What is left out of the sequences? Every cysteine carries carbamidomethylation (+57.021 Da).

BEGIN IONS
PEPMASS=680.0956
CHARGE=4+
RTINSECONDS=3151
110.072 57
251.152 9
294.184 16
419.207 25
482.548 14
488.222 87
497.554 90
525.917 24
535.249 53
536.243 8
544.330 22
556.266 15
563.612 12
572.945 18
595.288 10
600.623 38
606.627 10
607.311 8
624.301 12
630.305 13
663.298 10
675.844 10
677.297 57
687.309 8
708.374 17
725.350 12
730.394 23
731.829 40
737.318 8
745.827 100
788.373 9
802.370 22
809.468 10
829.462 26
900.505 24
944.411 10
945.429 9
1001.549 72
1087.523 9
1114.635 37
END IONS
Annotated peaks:
m/z 110.07: imm. H
m/z 251.15: HL internal
m/z 294.18: y2
m/z 419.21: b3
m/z 497.55: b12+++
m/z 535.25: b13+++
m/z 544.33: y4
m/z 556.27: b4
m/z 572.95: b14+++
m/z 606.63: b15+++
m/z 630.31: b16+++
m/z 675.84: prec-NH3++++
m/z 677.30: b11++
m/z 687.31: b5
m/z 725.35: b19+++
m/z 730.39: y6
m/z 737.32: b12-NH3++
m/z 745.83: b12++
m/z 802.37: b13++
m/z 829.46: y7
m/z 900.51: y8
m/z 944.41: b7
m/z 1001.55: y9
m/z 1087.52: b19++
m/z 1114.64: y10
Possible peptides:
- RFDHMQ[+0.9840]QHSGQHLITAVADHLFK (45%)
- RFDHMQQ[+0.9840]HSGQHLITAVADHLFK (45%)
- RFDHMQQHSGQ[+0.9840]HLITAVADHLFK (5%)
Positional isomers that this scan does not fully resolve.
Protein match: Alanyl-tRNA editing protein Aarsd1 (AARSD1, Q9BTE6); Neutral mass: 2716.353 Da

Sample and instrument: The material is from Homo sapiens. Digested with trypsin. Fragmentation used: HCD.